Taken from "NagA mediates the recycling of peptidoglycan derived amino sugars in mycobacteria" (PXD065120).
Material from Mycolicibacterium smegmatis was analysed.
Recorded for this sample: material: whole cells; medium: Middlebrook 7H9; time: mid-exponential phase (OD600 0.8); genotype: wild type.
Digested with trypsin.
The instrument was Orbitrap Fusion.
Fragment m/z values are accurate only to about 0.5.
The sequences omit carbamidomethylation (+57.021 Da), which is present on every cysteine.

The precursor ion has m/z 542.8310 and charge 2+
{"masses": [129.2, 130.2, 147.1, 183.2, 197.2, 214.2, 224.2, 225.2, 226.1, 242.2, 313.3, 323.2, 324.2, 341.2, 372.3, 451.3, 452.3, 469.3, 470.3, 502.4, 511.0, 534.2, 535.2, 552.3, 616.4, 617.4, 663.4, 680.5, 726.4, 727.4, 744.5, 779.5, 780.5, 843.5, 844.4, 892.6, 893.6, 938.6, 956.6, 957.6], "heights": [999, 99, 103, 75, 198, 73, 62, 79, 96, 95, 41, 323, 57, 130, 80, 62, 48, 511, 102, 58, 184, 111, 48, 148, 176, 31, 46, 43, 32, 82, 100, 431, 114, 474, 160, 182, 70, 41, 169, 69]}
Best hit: KIVQM(+15.99)PPKK [almost certain, 99%]
Intensity explained: 65%
Bonds covered: 6 of 8
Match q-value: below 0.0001
Residues the ladder does not order: Q4-M5, P7-K8
Fragment matches: 129.2 -> y1-H2O, 469.3 -> y4, 843.5 -> y7, 323.2 -> b3-H2O, 616.4 -> y5 or b5, 956.6 -> y8, 844.4 -> y7 13C, 341.2 -> b3, 147.1 -> y1, 470.3 -> y4 13C, 744.5 -> y6, 242.2 -> b2, 727.4 -> y6-NH3, 372.3 -> y3, 225.2 -> b2-NH3, 214.2 -> a2, 957.6 -> y8 13C, 224.2 -> b2-H2O, 313.3 -> a3, 938.6 -> b8, 726.4 -> y6-H2O